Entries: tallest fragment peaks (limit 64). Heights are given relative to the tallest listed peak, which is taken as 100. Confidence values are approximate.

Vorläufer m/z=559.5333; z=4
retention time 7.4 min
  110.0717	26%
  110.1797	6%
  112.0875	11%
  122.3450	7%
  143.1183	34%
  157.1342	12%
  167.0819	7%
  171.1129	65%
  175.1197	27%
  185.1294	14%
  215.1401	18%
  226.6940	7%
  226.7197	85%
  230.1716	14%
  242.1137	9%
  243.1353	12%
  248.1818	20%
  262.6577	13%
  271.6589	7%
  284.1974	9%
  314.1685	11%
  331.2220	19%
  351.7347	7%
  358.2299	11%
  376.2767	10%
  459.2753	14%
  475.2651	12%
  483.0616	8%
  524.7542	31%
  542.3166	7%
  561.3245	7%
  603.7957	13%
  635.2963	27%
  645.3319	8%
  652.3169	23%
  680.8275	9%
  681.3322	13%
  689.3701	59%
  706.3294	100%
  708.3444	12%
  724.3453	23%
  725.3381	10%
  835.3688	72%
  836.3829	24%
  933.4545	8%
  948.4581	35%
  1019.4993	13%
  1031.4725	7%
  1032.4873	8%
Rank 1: [TMT6plex]-QTTEVSGPSAPTSSETDRR (fairly high)
Matched intensity: 30%
Bonds covered: 10 of 18
Precursor neutral mass: 2234.104 Da
Order taken from the database: T3-E4, S9-A10, P11-D17
Peak identities:
175.1197  y1 +R
331.2220  y2 +R
524.7542  y9^2
603.7957  y11^2 +SA
652.3169  y12^2 +P
680.8275  y13^2 +G
724.3453  y14^2 +S
358.2299  b1 +[TMT6plex]-Q
459.2753  b2 +T
689.3701  b4 +TE
1031.4725  y9-NH3
542.3166  b3-H2O
242.1137  internal SGP
112.0875  imm. R-NH3
230.1716  intact tag
681.3322  y13^2+i
1032.4873  y9-NH3+i

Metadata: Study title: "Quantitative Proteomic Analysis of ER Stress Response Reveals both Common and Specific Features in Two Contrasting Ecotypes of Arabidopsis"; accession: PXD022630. Material from Arabidopsis thaliana was analysed. Sample details: material: whole seedlings. Proteolysis: trypsin. Instrument: Q Exactive; fragmentation: HCD.